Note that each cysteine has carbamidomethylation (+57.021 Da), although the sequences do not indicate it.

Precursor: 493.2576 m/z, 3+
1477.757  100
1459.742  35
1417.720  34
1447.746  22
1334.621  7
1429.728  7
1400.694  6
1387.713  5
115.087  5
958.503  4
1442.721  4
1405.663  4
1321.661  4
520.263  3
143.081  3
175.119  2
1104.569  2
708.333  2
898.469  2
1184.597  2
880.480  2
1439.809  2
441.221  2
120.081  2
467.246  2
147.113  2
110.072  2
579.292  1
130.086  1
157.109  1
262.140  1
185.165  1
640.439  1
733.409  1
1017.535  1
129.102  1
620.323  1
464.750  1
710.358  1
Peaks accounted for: no ion series assigned
Best match: not identified
Precursor neutral mass: 1476.751 Da

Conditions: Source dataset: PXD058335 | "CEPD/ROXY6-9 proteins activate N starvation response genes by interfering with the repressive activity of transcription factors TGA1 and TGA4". The sample under study is from Arabidopsis thaliana. Sample details: strain: Col-0; material: root; treatment: biotin 150 µM, 1 h; extract: streptavidin pull-down of biotinylated proteins. The peptides come from proteins digested with trypsin. The data come from Q Exactive HF. Note that fragments of known charge are reported as if singly charged.